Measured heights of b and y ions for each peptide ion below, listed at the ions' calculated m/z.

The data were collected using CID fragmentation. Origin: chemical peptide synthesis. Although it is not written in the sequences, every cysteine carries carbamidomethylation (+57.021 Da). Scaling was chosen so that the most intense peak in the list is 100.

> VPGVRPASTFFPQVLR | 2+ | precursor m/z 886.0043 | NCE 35
353.218 4 b4
387.271 2 y3
509.319 18 b5
515.330 2 y4
580.317 2 b11^2+
612.383 15 y5
628.843 1 b12^2+
631.848 3 y11^2+
677.409 2 b7
692.872 8 b13^2+
709.899 4 y12^2+
742.406 7 b14^2+
759.451 8 y6
764.441 5 b8
787.944 18 y14^2+
798.948 3 b15^2+
836.470 8 y15^2+
865.489 8 b9
906.520 7 y7
1007.567 7 y8
1012.557 10 b10
1094.599 9 y9
1159.626 47 b11
1165.636 3 y10
1262.689 100 y11
1384.737 7 b13
1483.806 6 b14
1596.890 20 b15

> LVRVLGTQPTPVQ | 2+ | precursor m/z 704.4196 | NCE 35
343.198 46 y3
369.261 8 b3
370.245 1 b7^2+
444.245 1 y4
468.329 8 b4
533.324 2 b10^2+
541.298 71 y5
581.413 44 b5
598.343 8 y11^2+
631.385 35 b12^2+
638.435 7 b6
647.878 2 y12^2+
669.357 26 y6
739.482 32 b7
770.404 5 y7
827.426 29 y8
867.541 100 b8
940.510 8 y9
964.594 3 b9
1039.578 10 y10
1065.641 92 b10
1195.679 3 y11
1261.763 28 b12

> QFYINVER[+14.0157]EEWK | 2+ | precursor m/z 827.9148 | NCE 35
276.134 6 b2
333.192 59 y2
439.198 20 b3
462.235 6 y3
495.256 3 y7^2+
552.282 9 b4
591.277 5 y4
597.301 5 b9^2+
608.820 5 y9^2+
661.822 8 b10^2+
666.325 7 b5
690.351 34 y10^2+
754.862 30 b11^2+
761.394 37 y5
763.886 26 y11^2+
765.393 15 b6
890.437 25 y6
894.436 8 b7
989.505 16 y7
1064.552 6 b8
1103.548 59 y8
1193.595 20 b9
1216.632 26 y9
1322.638 100 b10
1379.695 23 y10
1508.717 24 b11
1526.764 6 y11

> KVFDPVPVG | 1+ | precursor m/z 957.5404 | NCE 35
272.160 5 y3
375.239 2 b3
468.282 13 y5
490.266 36 b4
583.309 3 y6
587.319 3 b5
686.387 100 b6
730.377 3 y7
783.440 2 b7
829.445 3 y8
882.508 32 b8

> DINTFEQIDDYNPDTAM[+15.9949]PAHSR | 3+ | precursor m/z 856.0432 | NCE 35
343.161 3 b3
357.671 1 y6^2+
399.210 3 y3
443.714 3 y8^2+
444.209 9 b4
501.227 1 y9^2+
549.753 14 y10^2+
567.300 11 y5
591.277 7 b5
606.775 11 y11^2+
688.307 10 y12^2+
714.335 3 y6
720.320 7 b6
745.820 12 y13^2+
785.372 3 y7
803.334 56 y14^2+
848.378 8 b7
859.876 1 y15^2+
886.420 4 y8
923.905 41 y16^2+
961.463 13 b8
988.426 100 y17^2+
1001.447 2 y9
1061.960 51 y18^2+
1076.490 2 b9
1098.500 6 y10
1112.484 29 y19^2+
1152.989 4 b20^2+
1169.506 42 y20^2+
1191.516 2 b10
1354.580 2 b11
1468.623 3 b12

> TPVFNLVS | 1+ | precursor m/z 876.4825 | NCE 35
298.176 2 b3
445.245 6 b4
559.287 11 b5
579.314 5 y5
672.372 60 b6
771.440 100 b7
775.435 1 y7

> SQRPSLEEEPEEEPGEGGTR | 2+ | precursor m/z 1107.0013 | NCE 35
372.199 10 b3
390.210 23 y4
519.252 2 y5
556.284 3 b5
576.274 2 y6
577.278 2 b10^2+
641.799 4 b11^2+
669.368 3 b6
673.326 100 y7
770.842 7 b13^2+
798.410 32 b7
802.369 31 y8
912.400 2 b16^2+
921.405 3 y17^2+
927.453 39 b8
931.412 30 y9
999.456 10 y18^2+
1056.496 74 b9
1060.454 3 y10
1063.485 3 y19^2+
1153.548 2 b10
1157.507 90 y11
1282.591 34 b11
1286.550 25 y12
1411.634 44 b12
1415.592 24 y13
1540.676 83 b13
1544.635 6 y14
1657.719 3 y15
1694.750 3 b15
1744.751 1 y16
1823.793 27 b16
1841.804 27 y17
1880.814 2 b17
1937.836 2 b18

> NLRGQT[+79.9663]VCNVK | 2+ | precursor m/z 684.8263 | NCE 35
228.134 1 b2
246.181 5 y2
360.224 7 y3
375.668 2 b6^2+
384.235 14 b3
425.203 7 b7^2+
441.257 5 b4
520.255 48 y4
562.239 23 b9^2+
569.315 19 b5
571.263 16 y9^2+
611.774 13 b10^2+
619.323 61 y5
627.805 100 y10^2+
750.329 6 b6
800.337 4 y6
849.398 9 b7
985.417 12 y8
1009.428 8 b8
1123.471 9 b9
1222.540 19 b10